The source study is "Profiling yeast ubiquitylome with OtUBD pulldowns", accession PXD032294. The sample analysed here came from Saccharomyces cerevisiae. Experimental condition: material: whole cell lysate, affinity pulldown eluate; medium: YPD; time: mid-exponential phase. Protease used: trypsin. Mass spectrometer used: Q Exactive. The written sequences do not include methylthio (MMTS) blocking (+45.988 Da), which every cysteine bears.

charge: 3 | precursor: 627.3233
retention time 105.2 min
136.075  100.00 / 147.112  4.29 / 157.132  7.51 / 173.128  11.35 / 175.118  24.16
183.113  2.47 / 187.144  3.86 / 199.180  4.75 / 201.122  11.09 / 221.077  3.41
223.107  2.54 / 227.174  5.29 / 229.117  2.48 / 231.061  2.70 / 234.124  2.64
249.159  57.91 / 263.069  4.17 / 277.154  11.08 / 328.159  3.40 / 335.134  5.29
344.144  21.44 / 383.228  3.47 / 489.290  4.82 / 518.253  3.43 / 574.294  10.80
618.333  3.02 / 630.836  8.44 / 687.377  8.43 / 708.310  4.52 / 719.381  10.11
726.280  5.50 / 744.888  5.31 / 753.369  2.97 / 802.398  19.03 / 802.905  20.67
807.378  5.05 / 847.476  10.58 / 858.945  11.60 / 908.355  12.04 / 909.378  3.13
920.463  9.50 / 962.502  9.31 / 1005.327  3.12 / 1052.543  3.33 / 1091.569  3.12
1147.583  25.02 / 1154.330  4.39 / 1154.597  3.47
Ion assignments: {"175.118": "y1", "489.290": "y3", "618.333": "y4", "719.381": "y5", "847.476": "y6", "962.502": "y7", "1147.583": "y9", "574.294": "y9++", "630.836": "y10++", "687.377": "y11++", "744.888": "y12++", "802.398": "y13++", "858.945": "y14++", "277.154": "b2", "249.159": "a2", "199.180": "internal LL-CO", "201.122": "internal LD-CO", "227.174": "internal LL", "229.117": "internal LD", "231.061": "internal DD", "344.144": "internal LDD", "136.075": "imm. Y", "802.905": "y13++ M+1"}
Sequence: YLDDLLGQDKTEWKR (0.99)
Chemical formula: C84H130N22O27
Theoretical neutral mass: 1878.9476 Da
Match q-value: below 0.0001
From protein: Alpha-1,2-mannosyltransferase MNN2 (MNN2, P38069)
Position in protein: 560-574
Neutral mass: 1878.948 Da
Stretches of unproven order: G7-Q8, W13-K14